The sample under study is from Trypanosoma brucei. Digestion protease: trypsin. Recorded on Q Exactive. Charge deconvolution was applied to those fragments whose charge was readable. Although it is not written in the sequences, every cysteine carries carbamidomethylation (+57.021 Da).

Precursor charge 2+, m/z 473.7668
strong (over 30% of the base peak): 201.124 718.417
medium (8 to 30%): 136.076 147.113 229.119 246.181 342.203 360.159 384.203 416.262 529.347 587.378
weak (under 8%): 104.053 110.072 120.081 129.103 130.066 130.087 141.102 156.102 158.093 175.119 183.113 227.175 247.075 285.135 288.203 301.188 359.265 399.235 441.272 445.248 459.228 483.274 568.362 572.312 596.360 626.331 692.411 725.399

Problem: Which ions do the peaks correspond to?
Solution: y1 +K (147.113), y2 +V (246.181), y3 +L (359.265), y5 +DI (587.378), y6 +M (718.417), b2 +DL (229.119), b3 +M (360.159), y1-H2O (129.103), y1-NH3 (130.087), a2 (201.124), int. IL (227.175), int. MD (247.075), int. DIL (342.203), int. DILV (441.272), imm(M) (104.053)

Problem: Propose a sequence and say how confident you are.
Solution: DLMDILVK
Conf.: 99%
Lower-ranked matches: none

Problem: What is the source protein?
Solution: Uncharacterized protein (Tb07.26A24.470, Q57X86), residues 27 to 34.

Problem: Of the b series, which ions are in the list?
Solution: b2 and b3.